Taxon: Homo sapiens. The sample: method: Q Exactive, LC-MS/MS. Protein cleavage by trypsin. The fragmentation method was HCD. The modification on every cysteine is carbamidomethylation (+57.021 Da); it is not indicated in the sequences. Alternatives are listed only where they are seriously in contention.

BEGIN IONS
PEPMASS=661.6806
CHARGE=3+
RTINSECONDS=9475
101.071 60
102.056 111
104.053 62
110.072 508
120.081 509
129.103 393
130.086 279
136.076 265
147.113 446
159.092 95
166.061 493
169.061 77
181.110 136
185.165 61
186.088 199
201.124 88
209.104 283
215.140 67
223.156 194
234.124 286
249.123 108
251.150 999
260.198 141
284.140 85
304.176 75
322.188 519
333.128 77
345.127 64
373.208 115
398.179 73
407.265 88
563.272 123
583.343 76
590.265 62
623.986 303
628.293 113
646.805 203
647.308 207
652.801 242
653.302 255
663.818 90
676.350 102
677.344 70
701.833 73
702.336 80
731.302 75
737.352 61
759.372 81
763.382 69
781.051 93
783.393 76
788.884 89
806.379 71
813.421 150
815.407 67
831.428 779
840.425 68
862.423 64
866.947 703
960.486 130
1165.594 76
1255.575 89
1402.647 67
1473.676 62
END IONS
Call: IHAPWNVLCREAEFLK
Estimated confidence: 90%
Mods: only the fixed ones
Calculated monoisotopic mass: 1982.0196 Da
Precursor mass error: +0.2 ppm
Intensity explained: 59%
Backbone bonds with an ion: 8 of 15
Source protein: Anoctamin-1 (ANO1, Q5XXA6)
Species: Homo sapiens
Residues the ladder does not order: P4-V7, L8-E11, A12-E13
Peak identities: 102.056 (imm. E), 110.072 (imm. H), 120.081 (imm. F), 129.103 (y1-18), 130.086 (y1-17), 147.113 (y1), 159.092 (imm. W), 181.110 (internal HA-28), 209.104 (internal HA), 223.156 (a2), 251.150 (b2), 260.198 (y2), 284.140 (internal PW), 304.176 (y5^2+), 322.188 (b3), 407.265 (y3), 623.986 (y15^3+), 702.336 (b6-17), 788.884 (b13^2+), 831.428 (y13^2+), 862.423 (b14^2+), 866.947 (y14^2+), 1165.594 (y9)